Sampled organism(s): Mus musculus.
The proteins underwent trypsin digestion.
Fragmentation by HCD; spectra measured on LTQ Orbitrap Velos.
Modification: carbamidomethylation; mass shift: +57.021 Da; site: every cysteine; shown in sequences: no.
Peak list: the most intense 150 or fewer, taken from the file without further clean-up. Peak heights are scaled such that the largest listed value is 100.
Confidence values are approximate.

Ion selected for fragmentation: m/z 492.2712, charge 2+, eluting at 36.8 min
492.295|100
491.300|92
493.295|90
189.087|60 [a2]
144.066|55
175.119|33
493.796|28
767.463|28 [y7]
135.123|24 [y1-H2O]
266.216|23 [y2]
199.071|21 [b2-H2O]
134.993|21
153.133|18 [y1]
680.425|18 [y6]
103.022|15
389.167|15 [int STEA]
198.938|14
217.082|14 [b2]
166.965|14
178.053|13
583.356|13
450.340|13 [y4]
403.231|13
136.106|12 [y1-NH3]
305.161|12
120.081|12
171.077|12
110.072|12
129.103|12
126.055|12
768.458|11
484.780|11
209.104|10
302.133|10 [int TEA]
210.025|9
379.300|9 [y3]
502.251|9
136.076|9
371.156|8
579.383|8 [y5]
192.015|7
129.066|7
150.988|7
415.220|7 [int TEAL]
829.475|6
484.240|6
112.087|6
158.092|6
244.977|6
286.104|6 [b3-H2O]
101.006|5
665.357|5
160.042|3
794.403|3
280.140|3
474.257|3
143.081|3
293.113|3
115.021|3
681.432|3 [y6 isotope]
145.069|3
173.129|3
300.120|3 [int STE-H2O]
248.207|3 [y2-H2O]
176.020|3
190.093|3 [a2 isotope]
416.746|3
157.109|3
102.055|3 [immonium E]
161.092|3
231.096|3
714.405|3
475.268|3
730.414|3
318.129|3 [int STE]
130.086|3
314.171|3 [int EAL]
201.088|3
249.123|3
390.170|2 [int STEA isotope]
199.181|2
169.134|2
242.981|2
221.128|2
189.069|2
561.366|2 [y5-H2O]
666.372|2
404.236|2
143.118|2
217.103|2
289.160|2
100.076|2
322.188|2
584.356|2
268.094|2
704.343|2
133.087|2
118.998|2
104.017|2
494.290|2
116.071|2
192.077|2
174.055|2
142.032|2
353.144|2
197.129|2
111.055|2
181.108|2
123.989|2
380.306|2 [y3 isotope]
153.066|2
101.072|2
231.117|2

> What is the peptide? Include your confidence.
DTSTEALLK[+6.0201]
Confidence: 99%

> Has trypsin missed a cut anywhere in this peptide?
The peptide contains none.